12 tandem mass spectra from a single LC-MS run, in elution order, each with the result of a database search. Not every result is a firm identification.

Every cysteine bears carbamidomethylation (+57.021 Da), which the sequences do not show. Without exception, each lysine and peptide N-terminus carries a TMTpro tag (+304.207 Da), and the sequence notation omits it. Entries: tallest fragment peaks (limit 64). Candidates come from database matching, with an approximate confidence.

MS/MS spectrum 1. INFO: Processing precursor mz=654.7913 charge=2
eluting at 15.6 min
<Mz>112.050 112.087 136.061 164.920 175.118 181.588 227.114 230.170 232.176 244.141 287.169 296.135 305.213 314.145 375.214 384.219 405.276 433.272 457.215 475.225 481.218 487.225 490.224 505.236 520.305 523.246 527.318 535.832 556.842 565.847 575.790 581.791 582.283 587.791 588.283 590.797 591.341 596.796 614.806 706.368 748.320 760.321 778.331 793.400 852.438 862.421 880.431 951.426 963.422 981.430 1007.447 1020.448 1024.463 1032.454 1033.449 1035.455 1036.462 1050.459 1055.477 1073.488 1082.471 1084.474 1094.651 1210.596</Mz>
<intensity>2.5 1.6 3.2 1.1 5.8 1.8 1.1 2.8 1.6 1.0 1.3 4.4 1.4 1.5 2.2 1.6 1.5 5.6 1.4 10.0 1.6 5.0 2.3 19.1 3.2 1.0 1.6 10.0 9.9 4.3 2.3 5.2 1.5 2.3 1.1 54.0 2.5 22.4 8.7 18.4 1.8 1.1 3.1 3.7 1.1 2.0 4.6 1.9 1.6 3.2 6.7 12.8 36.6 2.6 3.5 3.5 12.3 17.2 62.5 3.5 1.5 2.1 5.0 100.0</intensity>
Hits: {"QSADSSSS(+79.97)R": "75%", "QSADSSS(+79.97)SR": "10%"}
Positional isomers that this scan does not fully resolve.
Source protein: Apoptotic chromatin condensation inducer in the nucleus (Acin1, Q9JIX8)
Protein positions: 572-580
Ion assignments, assuming the first:
175.118  y1
433.272  b1
520.305  b2
591.341  b3
706.368  b4
793.400  b5
880.431  b6
244.141  y2-H3PO4
505.236  y5-H3PO4
778.331  y8-H3PO4
862.421  b6-H2O
405.276  a1
852.438  a6
112.087  immonium R-NH3
305.213  tag ion

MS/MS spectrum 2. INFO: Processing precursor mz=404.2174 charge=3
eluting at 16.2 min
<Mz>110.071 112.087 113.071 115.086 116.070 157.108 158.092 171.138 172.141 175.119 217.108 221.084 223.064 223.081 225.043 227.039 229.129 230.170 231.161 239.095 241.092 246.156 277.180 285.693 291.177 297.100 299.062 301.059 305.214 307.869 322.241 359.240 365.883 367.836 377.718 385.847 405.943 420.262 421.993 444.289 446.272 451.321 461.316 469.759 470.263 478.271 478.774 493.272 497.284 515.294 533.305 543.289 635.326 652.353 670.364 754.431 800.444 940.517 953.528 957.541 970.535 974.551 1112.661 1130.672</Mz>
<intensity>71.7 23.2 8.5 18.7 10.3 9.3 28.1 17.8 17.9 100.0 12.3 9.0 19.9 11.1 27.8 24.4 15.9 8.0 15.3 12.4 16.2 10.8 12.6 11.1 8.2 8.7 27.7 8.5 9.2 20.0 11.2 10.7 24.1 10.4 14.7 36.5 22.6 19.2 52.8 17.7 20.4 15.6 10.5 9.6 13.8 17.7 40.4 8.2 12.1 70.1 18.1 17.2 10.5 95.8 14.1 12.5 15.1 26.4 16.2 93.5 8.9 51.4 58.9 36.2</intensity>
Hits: {"RHS(+79.97)SLAR": "95%"}
Molecular formula: C41[13C]7H85N16[15N]2O16P
Calculated mass: 1209.6304 Da
Mass error: -0.0 ppm
Share of listed intensity explained: 35%
Source protein: High affinity cAMP-specific and IBMX-insensitive 3',5'-cyclic phosphodiesterase 8A (Pde8a, O88502)
Protein positions: 373-379
Ion assignments:
175.119  y1
246.156  y2
359.240  y3
446.272  y4
461.316  b1
231.161  b1^2
157.108  y1-H2O
158.092  y1-NH3
229.129  y2-NH3
515.294  y5-H3PO4
652.353  y6-H3PO4
291.177  b2-NH3^2
754.431  b4-H3PO4
377.718  b4-H3PO4^2
110.071  immonium H
112.087  immonium R-NH3
305.214  tag ion

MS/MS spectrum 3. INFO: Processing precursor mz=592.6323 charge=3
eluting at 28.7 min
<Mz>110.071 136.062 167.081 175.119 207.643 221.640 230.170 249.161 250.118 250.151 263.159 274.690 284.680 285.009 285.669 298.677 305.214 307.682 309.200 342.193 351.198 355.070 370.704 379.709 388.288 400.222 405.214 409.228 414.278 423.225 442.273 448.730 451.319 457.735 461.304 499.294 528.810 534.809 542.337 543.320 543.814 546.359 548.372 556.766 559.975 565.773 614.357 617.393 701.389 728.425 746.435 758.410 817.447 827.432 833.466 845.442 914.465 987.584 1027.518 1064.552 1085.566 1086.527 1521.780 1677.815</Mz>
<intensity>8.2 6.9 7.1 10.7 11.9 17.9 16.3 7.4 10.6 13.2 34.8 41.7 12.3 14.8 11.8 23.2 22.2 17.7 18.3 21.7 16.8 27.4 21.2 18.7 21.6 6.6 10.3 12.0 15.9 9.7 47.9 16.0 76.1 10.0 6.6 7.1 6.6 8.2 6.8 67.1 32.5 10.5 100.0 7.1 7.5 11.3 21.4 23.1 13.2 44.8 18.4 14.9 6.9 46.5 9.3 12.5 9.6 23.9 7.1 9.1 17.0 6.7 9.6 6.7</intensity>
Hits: {"HTASGSSES(+79.97)PK": "98%"}
Molecular formula: C59[13C]14H121N16[15N]4O28P
Calculated mass: 1774.8748 Da
Mass error: +0.2 ppm
Share of listed intensity explained: 65%
Source protein: Chromosome alignment-maintaining phosphoprotein 1 (Champ1, Q8K327)
Protein positions: 489-499
Ion assignments:
451.319  y1
548.372  y2
274.690  y2^2
442.273  b1
221.640  b1^2
543.320  b2
614.357  b3
307.682  b3^2
701.389  b4
351.198  b4^2
758.410  b5
379.709  b5^2
845.442  b6
423.225  b6^2
617.393  y3-H3PO4
309.200  y3-H3PO4^2
746.435  y4-H3PO4
833.466  y5-H3PO4
1064.552  y8-H3PO4
263.159  b2-H2O^2
298.677  b3-H2O^2
342.193  b4-H2O^2
370.704  b5-H2O^2
827.432  b6-H2O
914.465  b7-H2O
457.735  b7-H2O^2
565.773  b9-H3PO4^2
414.278  a1
817.447  a6
559.975  p-H3PO4^3
110.071  immonium H
305.214  tag ion

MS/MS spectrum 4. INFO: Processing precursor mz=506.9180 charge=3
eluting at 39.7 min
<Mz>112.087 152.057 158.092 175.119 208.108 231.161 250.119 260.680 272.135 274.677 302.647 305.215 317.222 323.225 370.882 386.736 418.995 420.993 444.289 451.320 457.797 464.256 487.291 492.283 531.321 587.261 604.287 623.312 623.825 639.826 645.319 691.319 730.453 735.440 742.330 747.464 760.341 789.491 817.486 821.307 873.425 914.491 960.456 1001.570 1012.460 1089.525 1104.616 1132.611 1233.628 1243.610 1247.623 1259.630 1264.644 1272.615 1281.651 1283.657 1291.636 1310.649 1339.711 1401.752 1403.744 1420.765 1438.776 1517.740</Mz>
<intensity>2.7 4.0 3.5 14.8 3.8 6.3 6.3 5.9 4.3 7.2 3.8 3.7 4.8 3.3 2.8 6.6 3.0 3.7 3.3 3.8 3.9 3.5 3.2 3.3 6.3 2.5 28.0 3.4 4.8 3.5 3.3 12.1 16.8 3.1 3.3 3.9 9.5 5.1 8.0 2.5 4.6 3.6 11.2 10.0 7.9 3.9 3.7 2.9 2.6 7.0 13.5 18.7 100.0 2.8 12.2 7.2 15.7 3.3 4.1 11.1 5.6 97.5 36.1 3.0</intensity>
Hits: {"RSIS(+79.97)SPSMNR": "98%"}
Molecular formula: C52[13C]7H105N18[15N]2O22PS
Calculated mass: 1517.7346 Da
Mass error: -1.6 ppm
Share of listed intensity explained: 26%
Source protein: Kinesin family member 13B (Kif13b, A0A286YCV9)
Protein positions: 1377-1386
Ion assignments:
175.119  y1
604.287  y5
302.647  y5^2
691.319  y6
231.161  b1^2
274.677  b2^2
158.092  y1-NH3
272.135  y2-NH3
587.261  y5-NH3
760.341  y7-H3PO4
873.425  y8-H3PO4
960.456  y9-H3PO4
531.321  b2-NH3
730.453  b4-H3PO4
817.486  b5-H3PO4
1001.570  b7-H3PO4
1132.611  b8-H3PO4
623.825  b9-H3PO4^2
112.087  immonium R-NH3
305.215  tag ion

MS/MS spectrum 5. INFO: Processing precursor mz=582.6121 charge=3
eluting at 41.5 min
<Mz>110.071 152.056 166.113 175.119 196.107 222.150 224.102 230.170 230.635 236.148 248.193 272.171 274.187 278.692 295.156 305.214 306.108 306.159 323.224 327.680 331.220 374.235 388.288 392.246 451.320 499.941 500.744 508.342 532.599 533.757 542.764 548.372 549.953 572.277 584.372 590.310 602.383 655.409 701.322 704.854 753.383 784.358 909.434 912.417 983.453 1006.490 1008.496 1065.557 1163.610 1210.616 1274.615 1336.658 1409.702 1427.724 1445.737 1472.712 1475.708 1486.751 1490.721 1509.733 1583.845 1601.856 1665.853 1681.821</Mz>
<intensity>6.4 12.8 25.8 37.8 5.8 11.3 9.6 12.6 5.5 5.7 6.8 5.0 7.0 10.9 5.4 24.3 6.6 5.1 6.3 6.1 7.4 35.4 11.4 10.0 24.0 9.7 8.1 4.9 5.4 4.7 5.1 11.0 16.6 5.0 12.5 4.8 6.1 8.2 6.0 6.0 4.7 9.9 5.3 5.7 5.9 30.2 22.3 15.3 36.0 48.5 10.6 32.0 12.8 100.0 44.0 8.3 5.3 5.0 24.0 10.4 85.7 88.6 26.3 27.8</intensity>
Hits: {"S(+79.97)PLAQM(+15.99)EEERR": "90%"}
Molecular formula: C62[13C]7H118N19[15N]2O27PS
Calculated mass: 1744.8140 Da
Mass error: +0.3 ppm
Share of listed intensity explained: 20%
Source protein: Septin-7 (Septin7, O55131)
Protein positions: 333-343
Ion assignments:
175.119  y1
331.220  y2
166.113  y2^2
230.635  y3^2
295.156  y4^2
1274.615  y10
753.383  b4
572.277  y4-NH3
701.322  y5-NH3
1210.616  y10-CH4SO
584.372  b3-H3PO4
655.409  b4-H3PO4
549.953  p-H3PO4^3
305.214  tag ion

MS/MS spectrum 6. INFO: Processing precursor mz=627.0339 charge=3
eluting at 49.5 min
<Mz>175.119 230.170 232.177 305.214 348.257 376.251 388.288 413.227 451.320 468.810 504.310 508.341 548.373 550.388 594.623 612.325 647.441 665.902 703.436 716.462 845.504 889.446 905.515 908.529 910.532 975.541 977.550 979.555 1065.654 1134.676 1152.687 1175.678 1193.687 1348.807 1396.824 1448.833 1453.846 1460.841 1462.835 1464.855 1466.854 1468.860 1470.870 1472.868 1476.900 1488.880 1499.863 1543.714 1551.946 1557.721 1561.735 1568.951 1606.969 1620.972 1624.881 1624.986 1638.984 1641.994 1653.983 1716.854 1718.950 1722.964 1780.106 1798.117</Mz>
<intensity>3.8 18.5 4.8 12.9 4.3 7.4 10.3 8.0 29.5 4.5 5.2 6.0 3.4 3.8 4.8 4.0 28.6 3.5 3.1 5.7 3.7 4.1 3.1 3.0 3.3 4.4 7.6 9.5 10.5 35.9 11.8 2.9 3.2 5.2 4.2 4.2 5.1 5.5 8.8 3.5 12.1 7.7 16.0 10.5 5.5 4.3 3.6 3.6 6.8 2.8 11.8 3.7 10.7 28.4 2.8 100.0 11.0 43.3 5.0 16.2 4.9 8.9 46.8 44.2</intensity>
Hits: {"AQKES(+79.97)PVK": "99%"}
Molecular formula: C62[13C]21H143N14[15N]6O25P
Calculated mass: 1878.0798 Da
Mass error: +0.1 ppm
Share of listed intensity explained: 22%
Source protein: Histone-lysine N-methyltransferase SETD2 (Setd2, E9Q5F9)
Protein positions: 238-245
Ion assignments:
451.320  y1
550.388  y2
647.441  y3
376.251  b1
504.310  b2
468.810  b3^2
1065.654  b4
716.462  y4-H3PO4
845.504  y5-H3PO4
703.436  y7-H3PO4^2
1134.676  b5-H3PO4
665.902  b7-H3PO4^2
348.257  a1
305.214  tag ion

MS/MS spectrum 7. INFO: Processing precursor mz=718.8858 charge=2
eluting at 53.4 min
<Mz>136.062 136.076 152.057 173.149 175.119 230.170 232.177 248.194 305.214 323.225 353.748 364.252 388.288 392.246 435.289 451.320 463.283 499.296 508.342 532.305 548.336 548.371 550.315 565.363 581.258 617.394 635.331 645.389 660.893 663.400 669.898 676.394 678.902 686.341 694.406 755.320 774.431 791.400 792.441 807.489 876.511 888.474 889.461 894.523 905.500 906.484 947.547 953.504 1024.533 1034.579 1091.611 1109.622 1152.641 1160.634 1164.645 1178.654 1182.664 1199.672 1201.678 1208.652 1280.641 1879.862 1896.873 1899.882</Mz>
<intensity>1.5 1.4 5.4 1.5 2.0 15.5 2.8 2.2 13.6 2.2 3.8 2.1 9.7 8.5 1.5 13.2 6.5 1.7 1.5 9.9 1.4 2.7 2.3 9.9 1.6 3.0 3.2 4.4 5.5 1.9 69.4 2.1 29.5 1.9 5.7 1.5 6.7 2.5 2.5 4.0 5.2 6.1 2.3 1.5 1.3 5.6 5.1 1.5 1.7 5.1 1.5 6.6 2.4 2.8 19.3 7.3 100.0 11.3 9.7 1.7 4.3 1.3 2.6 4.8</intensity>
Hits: {"SAS(+79.97)LENK": "99%"}
Molecular formula: C46[13C]14H104N11[15N]4O22P
Calculated mass: 1435.7569 Da
Mass error: +0.1 ppm
Share of listed intensity explained: 37%
Source protein: Tight junction protein 1 (Tjp1, P39447)
Protein positions: 1275-1281
Ion assignments:
451.320  y1
565.363  y2
694.406  y3
807.489  y4
392.246  b1
463.283  b2
548.336  y2-NH3
676.394  y3-H2O
876.511  y5-H3PO4
947.547  y6-H3PO4
532.305  b3-H3PO4
645.389  b4-H3PO4
774.431  b5-H3PO4
888.474  b6-H3PO4
364.252  a1
435.289  a2
669.898  p-H3PO4^2
305.214  tag ion

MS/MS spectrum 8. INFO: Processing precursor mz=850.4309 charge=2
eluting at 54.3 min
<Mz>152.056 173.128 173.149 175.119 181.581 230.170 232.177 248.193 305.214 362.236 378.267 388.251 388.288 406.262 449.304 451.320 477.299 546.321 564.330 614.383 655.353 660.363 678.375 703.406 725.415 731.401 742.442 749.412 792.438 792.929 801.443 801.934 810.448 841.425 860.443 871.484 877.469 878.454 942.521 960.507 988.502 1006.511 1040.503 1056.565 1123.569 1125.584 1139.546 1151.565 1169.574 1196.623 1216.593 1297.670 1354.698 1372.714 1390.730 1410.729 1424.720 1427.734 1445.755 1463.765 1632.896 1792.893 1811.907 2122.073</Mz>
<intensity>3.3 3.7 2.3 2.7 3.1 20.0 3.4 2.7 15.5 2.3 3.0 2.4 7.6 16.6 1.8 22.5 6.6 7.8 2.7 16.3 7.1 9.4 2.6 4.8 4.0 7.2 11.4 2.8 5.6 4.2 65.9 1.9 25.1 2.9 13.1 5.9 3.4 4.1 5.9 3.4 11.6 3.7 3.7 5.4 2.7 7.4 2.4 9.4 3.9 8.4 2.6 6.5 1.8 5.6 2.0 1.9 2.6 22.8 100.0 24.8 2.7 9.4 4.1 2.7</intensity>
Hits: {"TAS(+79.97)NAEQYK": "99%"}
Molecular formula: C58[13C]14H117N14[15N]4O26P
Calculated mass: 1698.8475 Da
Mass error: -0.2 ppm
Share of listed intensity explained: 44%
Source protein: Actin filament-associated protein 1 (Afap1, Q80YS6)
Protein positions: 547-555
Ion assignments:
451.320  y1
614.383  y2
742.442  y3
871.484  y4
942.521  y5
1056.565  y6
406.262  b1
477.299  b2
725.415  y3-NH3
1125.584  y7-H3PO4
1196.623  y8-H3PO4
546.321  b3-H3PO4
660.363  b4-H3PO4
731.401  b5-H3PO4
860.443  b6-H3PO4
988.502  b7-H3PO4
1151.565  b8-H3PO4
378.267  a1
449.304  a2
801.443  p-H3PO4^2
841.425  p-H2O^2
305.214  tag ion

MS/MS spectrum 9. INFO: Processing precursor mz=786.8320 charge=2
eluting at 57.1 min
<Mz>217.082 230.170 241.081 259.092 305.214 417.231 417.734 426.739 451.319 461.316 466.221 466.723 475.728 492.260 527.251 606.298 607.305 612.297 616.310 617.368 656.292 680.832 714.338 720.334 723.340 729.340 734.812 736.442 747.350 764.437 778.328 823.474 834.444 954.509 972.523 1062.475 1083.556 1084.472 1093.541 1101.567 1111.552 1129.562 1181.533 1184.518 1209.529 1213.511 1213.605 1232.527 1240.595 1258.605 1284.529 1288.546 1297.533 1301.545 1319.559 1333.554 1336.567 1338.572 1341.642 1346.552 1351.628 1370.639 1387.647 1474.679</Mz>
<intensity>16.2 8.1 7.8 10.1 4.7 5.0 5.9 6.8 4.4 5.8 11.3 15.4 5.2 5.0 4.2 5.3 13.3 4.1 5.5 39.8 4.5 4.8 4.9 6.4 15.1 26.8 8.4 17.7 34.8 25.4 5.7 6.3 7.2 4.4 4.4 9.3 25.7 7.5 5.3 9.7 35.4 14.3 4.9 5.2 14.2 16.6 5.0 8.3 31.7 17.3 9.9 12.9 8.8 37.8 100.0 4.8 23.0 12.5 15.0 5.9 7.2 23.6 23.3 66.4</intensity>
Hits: {"RSSFSMEEES(+79.97)": "35%", "RSS(+79.97)FSMEEES": "25%", "RS(+79.97)SFSMEEES": "25%"}
Positional isomers that this scan does not fully resolve.
Source protein: Transcription factor E3 (Tfe3, Q64092)
Protein positions: 563-572
Ion assignments, assuming the first:
461.316  b1
1129.562  b7
1258.605  b8
1387.647  b9
217.082  y2-H3PO4
617.368  b3-H2O
764.437  b4-H2O
492.260  b6-NH3^2
1111.552  b7-H2O
1240.595  b8-H2O
1370.639  b9-NH3
1101.567  a7
778.328  p-NH3^2
305.214  tag ion

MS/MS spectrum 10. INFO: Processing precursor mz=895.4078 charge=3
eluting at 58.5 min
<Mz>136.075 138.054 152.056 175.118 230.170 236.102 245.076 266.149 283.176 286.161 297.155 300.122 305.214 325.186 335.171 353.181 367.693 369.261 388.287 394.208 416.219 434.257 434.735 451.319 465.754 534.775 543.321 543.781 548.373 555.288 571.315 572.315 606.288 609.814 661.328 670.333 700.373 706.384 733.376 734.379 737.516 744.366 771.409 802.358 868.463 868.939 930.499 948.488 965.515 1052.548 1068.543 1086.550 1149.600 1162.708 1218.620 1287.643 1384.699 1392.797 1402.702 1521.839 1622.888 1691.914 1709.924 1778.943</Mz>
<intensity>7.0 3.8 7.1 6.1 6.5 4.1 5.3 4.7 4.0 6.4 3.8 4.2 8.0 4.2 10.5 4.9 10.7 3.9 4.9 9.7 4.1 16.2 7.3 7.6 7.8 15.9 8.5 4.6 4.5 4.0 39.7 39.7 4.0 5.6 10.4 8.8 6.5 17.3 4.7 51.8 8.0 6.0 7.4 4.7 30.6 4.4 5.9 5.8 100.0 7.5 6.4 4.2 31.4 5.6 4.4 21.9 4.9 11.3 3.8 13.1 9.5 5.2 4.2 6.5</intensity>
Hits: {"EHYPVSS(+79.97)PSS(+79.97)PSPPAQPGGVSR": "75%", "EHYPVS(+79.97)SPSS(+79.97)PSPPAQPGGVSR": "20%"}
Positional isomers that this scan does not fully resolve.
Source protein: Ankyrin repeat domain-containing protein 17 (Ankrd17, Q99NH0)
Protein positions: 2032-2053
Ion assignments, assuming the first:
175.118  y1
572.315  y6
700.373  y7
771.409  y8
868.463  y9
434.735  y9^2
965.515  y10
1052.548  y11
1149.600  y12
434.257  b1
571.315  b2
286.161  b2^2
734.379  b3
367.693  b3^2
416.219  b4^2
930.499  b5
465.754  b5^2
555.288  y6-NH3
948.488  y10-NH3
1218.620  y13-H3PO4
609.814  y13-H3PO4^2
1402.702  y15-H3PO4
1086.550  b7-H3PO4
543.781  b7-H3PO4^2
543.321  a2
706.384  a3
266.149  internal-PPA
297.155  internal-PAQ
353.181  internal-SPPA
394.208  internal-PPAQ
136.075  immonium Y
305.214  tag ion

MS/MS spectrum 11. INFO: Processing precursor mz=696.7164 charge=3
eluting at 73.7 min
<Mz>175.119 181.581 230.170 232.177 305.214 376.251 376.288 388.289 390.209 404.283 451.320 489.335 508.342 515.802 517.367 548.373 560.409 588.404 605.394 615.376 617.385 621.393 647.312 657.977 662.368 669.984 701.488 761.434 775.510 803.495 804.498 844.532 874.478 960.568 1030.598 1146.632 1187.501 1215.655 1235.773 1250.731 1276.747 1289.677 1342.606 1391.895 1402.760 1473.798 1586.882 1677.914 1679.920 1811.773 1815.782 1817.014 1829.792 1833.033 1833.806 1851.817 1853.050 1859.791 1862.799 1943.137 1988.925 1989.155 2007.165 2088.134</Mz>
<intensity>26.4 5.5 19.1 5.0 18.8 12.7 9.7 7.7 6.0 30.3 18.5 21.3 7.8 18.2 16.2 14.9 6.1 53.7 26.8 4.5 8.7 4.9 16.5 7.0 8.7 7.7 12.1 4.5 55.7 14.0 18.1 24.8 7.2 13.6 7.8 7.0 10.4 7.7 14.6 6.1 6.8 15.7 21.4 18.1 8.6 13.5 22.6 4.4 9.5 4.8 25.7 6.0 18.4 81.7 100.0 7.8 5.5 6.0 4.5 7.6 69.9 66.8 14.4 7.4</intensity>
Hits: {"VIAISGDADS(+79.97)PAKR": "99%"}
Molecular formula: C75[13C]14H153N20[15N]4O30P
Calculated mass: 2087.1273 Da
Mass error: +0.0 ppm
Share of listed intensity explained: 33%
Source protein: Retinoblastoma-like protein 1 (Rbl1, Q64701)
Protein positions: 1027-1040
Ion assignments:
175.119  y1
775.510  y4
404.283  b1
517.367  b2
588.404  b3
701.488  b4
960.568  b7
1146.632  b9
844.532  y5-H3PO4
1030.598  y7-H3PO4
515.802  y7-H3PO4^2
1289.677  y10-H3PO4
1402.760  y11-H3PO4
1473.798  y12-H3PO4
1586.882  y13-H3PO4
1215.655  b10-H3PO4
376.288  a1
560.409  a3
2088.134  p
305.214  tag ion

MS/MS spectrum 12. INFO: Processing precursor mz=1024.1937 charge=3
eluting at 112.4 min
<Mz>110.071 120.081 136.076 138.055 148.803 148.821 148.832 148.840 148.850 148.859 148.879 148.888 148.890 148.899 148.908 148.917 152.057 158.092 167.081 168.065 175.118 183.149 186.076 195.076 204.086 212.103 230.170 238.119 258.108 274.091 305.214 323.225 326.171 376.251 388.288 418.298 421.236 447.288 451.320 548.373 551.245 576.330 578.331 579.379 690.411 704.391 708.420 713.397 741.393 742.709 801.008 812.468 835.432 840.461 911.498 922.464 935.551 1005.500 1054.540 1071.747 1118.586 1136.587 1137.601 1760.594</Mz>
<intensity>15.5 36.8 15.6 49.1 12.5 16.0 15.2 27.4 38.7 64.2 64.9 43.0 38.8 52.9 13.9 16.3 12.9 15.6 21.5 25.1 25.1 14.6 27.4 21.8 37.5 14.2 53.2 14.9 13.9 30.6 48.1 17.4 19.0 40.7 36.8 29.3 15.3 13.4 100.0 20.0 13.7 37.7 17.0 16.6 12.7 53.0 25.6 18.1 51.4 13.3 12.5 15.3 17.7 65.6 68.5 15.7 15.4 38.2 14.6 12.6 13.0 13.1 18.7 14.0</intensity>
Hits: {"AAEQMSTLPIDAPS(+79.97)PLENLEQK": "85%", "AAEQMST(+79.97)LPIDAPSPLENLEQK": "10%"}
Positional isomers that this scan does not fully resolve.
Molecular formula: C118[13C]14H219N28[15N]4O46PS
Calculated mass: 3069.5591 Da
Mass error: +0.1 ppm
Share of listed intensity explained: 27%
Source protein: Microtubule-associated protein 4 (Map4, P27546)
Protein positions: 604-625
Ion assignments, assuming the first:
451.320  y1
579.379  y2
708.420  y3
935.551  y5
1118.586  y17^2
376.251  b1
447.288  b2
576.330  b3
704.391  b4
835.432  b5
922.464  b6
1136.587  b8
690.411  y3-H2O
1005.500  b7-H2O
326.171  internal-PID
305.214  tag ion

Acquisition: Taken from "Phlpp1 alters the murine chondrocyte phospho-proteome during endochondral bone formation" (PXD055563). The analysed material came from Mus musculus. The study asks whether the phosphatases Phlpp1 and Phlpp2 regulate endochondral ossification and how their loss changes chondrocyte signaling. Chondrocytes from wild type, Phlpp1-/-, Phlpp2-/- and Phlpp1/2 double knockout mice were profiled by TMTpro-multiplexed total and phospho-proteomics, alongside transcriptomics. Recorded for this sample: material: chondrocytes; extract: phosphopeptide enriched (Fe-NTA); fraction: 05. The peptides come from proteins digested with trypsin. Acquisition was done on Orbitrap Fusion Lumos.